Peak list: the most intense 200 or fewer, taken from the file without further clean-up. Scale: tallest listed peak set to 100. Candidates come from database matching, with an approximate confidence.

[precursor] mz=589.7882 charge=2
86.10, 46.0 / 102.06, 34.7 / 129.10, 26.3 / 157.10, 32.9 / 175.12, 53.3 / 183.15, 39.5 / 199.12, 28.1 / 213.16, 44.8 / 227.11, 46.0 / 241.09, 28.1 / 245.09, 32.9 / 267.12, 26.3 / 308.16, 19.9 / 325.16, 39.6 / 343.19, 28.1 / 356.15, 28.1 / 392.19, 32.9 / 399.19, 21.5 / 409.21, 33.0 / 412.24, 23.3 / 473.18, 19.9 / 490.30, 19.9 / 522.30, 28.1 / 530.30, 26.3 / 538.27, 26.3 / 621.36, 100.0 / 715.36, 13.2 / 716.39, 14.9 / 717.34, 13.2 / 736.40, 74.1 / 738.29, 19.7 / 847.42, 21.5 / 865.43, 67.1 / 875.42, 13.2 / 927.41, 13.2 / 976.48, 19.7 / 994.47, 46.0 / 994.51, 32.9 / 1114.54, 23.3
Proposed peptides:
* SPEEDVIAYR (confidence 0.99)
Modified residues: none | Precursor error: +0.3 ppm | Intensity explained: 36% | Neutral mass: 1177.562 Da | Order not fixed by the main ion series: S1-P2, A8-R10
Explained peaks:
a(2)	157.10
y(3)-NH3	392.19
y(3)	409.21
y(4)	522.30
y(5)	621.36
y(6)	736.40
y(7)-H2O	847.42
y(7)	865.43
y(8)-H2O	976.48
y(8)	994.47

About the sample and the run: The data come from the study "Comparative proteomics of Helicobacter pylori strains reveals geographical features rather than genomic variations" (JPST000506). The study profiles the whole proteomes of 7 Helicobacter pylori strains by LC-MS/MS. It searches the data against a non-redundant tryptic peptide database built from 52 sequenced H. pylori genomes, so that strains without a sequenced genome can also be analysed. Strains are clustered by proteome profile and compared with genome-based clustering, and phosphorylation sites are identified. Sample details: organism: Helicobacter pylori. The protein sample was treated with trypsin for digestion.